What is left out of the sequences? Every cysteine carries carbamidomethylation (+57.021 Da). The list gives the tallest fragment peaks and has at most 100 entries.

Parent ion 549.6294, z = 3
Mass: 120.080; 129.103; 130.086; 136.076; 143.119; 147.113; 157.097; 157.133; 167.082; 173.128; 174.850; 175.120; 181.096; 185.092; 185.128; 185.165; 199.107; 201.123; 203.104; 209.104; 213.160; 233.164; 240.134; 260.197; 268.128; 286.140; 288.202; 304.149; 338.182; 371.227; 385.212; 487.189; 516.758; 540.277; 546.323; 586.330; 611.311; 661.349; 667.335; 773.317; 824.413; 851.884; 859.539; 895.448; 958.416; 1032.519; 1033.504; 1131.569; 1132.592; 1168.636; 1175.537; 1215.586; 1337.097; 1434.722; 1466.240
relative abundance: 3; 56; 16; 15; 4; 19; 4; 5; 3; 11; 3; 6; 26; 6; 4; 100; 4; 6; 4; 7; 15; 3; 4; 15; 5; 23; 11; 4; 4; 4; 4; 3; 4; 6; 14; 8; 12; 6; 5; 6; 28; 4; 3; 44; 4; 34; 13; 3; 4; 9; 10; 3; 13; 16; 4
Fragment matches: 147.113 y1 +K, 260.197 y2 +L, 546.323 y5 +SAQ, 661.349 y6 +D, 824.413 y7 +Y, 895.448 y8 +A, 1032.519 y9 +H, 516.758 y9++, 1131.569 y10 +V, 667.335 y12++ +TT, 1434.722 y13 +T, 213.160 b2 +LV, 129.103 y1-H2O, 130.086 y1-NH3, 371.227 y3-NH3, 1215.586 y11-NH3, 185.165 a2, 173.128 internal-VT-CO, 185.092 internal-TT-H2O, 201.123 internal-VT, 203.104 internal-TT, 209.104 internal-HA, 286.140 internal-TTT-H2O, 304.149 internal-TTT, 338.182 internal-TVH, 487.189 internal-HAYD, 136.076 imm Y
Sequence: LVTTTVHAYDSAQLK
Reliability: firm
Mods: none; Formula: C73H119N19O24; Error: -0.7 ppm; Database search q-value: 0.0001; Protein's organism: Verticillium dahliae; Neutral mass: 1645.866 Da; Residues the ladder does not order: L1-V2, S11-Q13

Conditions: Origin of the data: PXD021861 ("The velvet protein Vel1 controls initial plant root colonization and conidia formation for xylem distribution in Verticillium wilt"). The origin of the sample is Verticillium dahliae JR2. Sample details: strain: JR2; material: mycelium; medium: potato dextrose medium; time: 72 h growth; extract: GFP-Trap affinity pull-down. For digestion, trypsin was used. MS instrument: Q Exactive HF. Fragments with a clear isotope pattern were recalculated as singly charged ions.